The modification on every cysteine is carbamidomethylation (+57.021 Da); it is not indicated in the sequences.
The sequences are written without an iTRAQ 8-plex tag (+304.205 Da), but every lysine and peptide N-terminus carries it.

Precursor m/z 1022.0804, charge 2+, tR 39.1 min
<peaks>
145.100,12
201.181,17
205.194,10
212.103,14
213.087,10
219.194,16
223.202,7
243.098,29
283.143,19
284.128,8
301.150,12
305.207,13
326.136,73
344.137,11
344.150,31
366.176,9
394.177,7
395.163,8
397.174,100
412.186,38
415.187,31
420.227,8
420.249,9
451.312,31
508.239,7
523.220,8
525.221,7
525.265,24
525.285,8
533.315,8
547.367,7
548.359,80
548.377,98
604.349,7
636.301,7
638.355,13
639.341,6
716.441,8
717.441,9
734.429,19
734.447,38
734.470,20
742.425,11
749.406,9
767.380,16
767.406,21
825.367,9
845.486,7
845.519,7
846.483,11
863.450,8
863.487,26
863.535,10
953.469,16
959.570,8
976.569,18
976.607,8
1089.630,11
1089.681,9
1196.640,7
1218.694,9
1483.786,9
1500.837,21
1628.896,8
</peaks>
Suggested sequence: DLALELVENGYAK (prob. 90%)
Modifications: only the fixed ones
Molecular formula: C78[13C]14H151N21[15N]2O28
Theoretical neutral mass: 2042.1509 Da
Error: -2.3 ppm
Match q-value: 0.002
Observed mass: 2042.146 Da
Annotated peaks: 305.207 tag ion, 420.227 b(1), 451.312 y(1), 533.315 b(2), 604.349 b(3), 717.441 b(4), 742.425 y(4), 846.483 b(5), 959.570 b(6)

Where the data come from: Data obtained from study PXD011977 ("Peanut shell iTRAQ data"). Source organism: Arachis hypogaea. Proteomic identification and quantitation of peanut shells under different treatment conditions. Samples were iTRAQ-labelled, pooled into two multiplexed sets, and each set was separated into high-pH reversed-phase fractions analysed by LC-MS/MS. The sample: run type: fraction series; material: shell; extract: high-pH reversed-phase peptide fraction; itraq channels: mixed treatment conditions. Digested with trypsin. Source instrument: TripleTOF 5600.